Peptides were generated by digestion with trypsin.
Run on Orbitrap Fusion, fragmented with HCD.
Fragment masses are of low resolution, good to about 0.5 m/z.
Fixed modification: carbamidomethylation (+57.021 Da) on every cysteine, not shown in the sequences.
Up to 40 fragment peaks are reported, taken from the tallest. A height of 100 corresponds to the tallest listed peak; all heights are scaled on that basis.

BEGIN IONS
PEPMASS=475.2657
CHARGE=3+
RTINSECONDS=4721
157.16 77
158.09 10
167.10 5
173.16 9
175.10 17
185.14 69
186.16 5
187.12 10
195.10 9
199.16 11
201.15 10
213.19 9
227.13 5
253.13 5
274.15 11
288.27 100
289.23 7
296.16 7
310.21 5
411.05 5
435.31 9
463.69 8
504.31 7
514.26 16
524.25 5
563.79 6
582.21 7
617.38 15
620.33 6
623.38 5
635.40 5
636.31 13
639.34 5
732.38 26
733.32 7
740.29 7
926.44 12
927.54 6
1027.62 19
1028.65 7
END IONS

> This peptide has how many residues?
13 residues long.

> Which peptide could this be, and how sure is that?
ALLVTGHDLTDLR (0.99)

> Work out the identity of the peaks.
[(175.10, "y1+"), (288.27, "y2+"), (504.31, "y4+"), (617.38, "y5+"), (732.38, "y6+"), (435.31, "y7++"), (926.44, "y8+"), (463.69, "y8++"), (1027.62, "y9+"), (514.26, "y9++"), (563.79, "y10++"), (620.33, "y11++"), (185.14, "b2+"), (199.16, "b4++"), (167.10, "b2-H2O+"), (157.16, "a2+ or y1-H2O+"), (733.32, "y6+ isotope"), (927.54, "y8+ isotope"), (1028.65, "y9+ isotope")]

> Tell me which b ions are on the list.
b2 and b4.